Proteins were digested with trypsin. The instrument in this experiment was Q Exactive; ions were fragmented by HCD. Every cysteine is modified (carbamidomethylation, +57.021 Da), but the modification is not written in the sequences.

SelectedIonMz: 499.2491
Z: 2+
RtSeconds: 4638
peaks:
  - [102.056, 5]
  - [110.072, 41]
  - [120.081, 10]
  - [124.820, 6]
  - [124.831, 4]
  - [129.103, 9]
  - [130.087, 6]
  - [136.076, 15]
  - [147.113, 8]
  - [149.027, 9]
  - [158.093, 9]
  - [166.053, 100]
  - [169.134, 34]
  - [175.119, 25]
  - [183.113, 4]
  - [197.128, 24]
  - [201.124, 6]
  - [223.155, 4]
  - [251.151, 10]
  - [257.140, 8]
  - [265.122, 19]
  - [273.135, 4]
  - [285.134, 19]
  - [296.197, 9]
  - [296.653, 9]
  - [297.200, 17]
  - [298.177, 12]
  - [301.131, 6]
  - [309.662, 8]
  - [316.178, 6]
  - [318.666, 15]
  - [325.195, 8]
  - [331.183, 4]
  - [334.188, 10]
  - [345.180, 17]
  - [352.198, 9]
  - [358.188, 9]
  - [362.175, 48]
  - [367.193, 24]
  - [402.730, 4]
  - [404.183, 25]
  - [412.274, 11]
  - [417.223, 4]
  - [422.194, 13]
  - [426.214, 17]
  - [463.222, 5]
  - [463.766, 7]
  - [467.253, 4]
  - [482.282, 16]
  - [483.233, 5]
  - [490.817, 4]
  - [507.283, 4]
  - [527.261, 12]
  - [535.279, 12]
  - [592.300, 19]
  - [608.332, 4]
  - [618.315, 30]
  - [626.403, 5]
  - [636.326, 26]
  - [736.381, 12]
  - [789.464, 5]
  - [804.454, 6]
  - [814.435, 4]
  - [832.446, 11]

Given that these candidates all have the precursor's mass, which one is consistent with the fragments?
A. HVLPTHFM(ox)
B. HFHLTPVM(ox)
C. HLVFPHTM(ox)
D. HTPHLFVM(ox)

(B)
Matches (b and y ions) = 2 for A, 11 for B, 3 for C and 4 for D.

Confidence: 99%
Peak annotations: 102.056 = y1-CH4SO; 110.072 = H immonium; 120.081 = F immonium; 166.053 = y1; 169.134 = PV-CO internal; 197.128 = PV internal; 201.124 = y2-CH4SO; 223.155 = HL-CO internal; 251.151 = HL internal; 257.140 = a2; 265.122 = y2; 285.134 = b2; 298.177 = y3-CH4SO; 309.662 = b5-H2O++; 318.666 = b5++; 334.188 = HLT-H2O internal; 352.198 = HLT internal; 358.188 = b6-H2O++; 362.175 = y3; 367.193 = b6++; 404.183 = b3-H2O; 422.194 = b3; 463.222 = y4; 467.253 = precursor-CH4SO++; 507.283 = a4; 535.279 = b4; 608.332 = a5; 618.315 = b5-H2O; 636.326 = b5; 804.454 = a7; 814.435 = b7-H2O; 832.446 = b7